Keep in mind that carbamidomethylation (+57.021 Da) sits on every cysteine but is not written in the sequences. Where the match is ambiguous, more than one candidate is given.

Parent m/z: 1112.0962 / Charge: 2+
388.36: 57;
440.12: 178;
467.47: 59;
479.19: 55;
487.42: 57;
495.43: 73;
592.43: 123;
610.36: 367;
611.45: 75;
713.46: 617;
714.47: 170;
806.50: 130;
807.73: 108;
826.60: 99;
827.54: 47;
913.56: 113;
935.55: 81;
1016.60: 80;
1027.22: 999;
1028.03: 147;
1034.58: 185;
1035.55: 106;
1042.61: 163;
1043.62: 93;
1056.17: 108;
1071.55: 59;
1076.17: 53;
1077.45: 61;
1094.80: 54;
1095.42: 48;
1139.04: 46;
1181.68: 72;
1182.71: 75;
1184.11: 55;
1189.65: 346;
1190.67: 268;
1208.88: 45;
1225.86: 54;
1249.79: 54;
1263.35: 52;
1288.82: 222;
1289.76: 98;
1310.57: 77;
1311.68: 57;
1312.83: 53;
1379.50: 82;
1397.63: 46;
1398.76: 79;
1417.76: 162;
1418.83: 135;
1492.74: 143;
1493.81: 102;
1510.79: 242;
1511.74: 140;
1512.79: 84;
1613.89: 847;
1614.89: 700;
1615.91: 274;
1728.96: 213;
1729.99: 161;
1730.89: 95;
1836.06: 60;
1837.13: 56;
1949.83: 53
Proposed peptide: LGPGGLDPVEVFESLPEVLQK
Confidence in the match: almost certain
Alternatives: none in contention
Calculated monoisotopic mass: 2222.1835 Da; Mass error: -2.5 ppm; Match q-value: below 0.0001; Observed mass: 2222.178 Da
Peak annotations:
388.36: 57 y3;
440.12: 178 ?;
467.47: 59 a6;
479.19: 55 ?;
487.42: 57 y4;
495.43: 73 b6;
592.43: 123 b7-H2O;
610.36: 367 b7;
611.45: 75 b7 13C;
713.46: 617 y6;
714.47: 170 y6 13C;
806.50: 130 b9;
807.73: 108 ?;
826.60: 99 y7;
827.54: 47 y7 13C;
913.56: 113 y8;
935.55: 81 b10;
1016.60: 80 b11-H2O;
1027.22: 999 y19++;
1028.03: 147 ?;
1034.58: 185 b11;
1035.55: 106 b11 13C;
1042.61: 163 y9;
1043.62: 93 y9 13C;
1056.17: 108 ?;
1071.55: 59 ?;
1076.17: 53 ?;
1077.45: 61 ?;
1094.80: 54 ?;
1095.42: 48 ?;
1139.04: 46 ?;
1181.68: 72 b12;
1182.71: 75 ?;
1184.11: 55 ?;
1189.65: 346 y10;
1190.67: 268 y10 13C;
1208.88: 45 ?;
1225.86: 54 ?;
1249.79: 54 ?;
1263.35: 52 ?;
1288.82: 222 y11;
1289.76: 98 y11 13C;
1310.57: 77 b13;
1311.68: 57 b13 13C;
1312.83: 53 ?;
1379.50: 82 ?;
1397.63: 46 b14;
1398.76: 79 ?;
1417.76: 162 y12;
1418.83: 135 y12 13C;
1492.74: 143 b15-H2O;
1493.81: 102 b15-H2O 13C;
1510.79: 242 b15;
1511.74: 140 b15 13C;
1512.79: 84 ?;
1613.89: 847 y14;
1614.89: 700 y14 13C;
1615.91: 274 ?;
1728.96: 213 y15;
1729.99: 161 y15 13C;
1730.89: 95 ?;
1836.06: 60 b18;
1837.13: 56 b18 13C;
1949.83: 53 ?

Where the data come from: Source organism: Magallana gigas. Sample details: material: gill mitochondria; extract: phosphoprotein-enriched mitochondrial proteins. Proteins were cut into peptides with trypsin. MS2 resolution: low (0.5 m/z tolerance).